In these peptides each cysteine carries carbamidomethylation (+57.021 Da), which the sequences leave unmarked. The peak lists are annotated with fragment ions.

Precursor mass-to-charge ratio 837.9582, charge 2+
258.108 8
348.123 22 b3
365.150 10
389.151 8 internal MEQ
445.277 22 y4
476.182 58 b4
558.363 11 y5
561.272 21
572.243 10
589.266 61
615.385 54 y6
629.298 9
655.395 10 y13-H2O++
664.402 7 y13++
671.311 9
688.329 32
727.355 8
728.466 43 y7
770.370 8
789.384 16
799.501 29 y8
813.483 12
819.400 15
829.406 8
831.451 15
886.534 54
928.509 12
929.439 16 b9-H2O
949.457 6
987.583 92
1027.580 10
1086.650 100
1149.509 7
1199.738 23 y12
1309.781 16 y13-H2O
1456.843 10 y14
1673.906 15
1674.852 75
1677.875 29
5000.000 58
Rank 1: SMEQVVTTAIGLQLGK [0.99]
Formula: C72H127N19O24S; Intensity explained: 32%; Bonds covered: 8 of 15; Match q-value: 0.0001; Stretches of unproven order: S1-M2, V5-T8, Q13-K16

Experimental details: The sample was obtained from Adineta vaga. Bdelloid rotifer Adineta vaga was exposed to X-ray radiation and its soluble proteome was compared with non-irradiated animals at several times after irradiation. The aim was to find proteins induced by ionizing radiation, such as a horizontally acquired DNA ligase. Sample details: material: whole animal soluble protein extract. Protease: trypsin. Measurements were performed with timsTOF Pro as the instrument.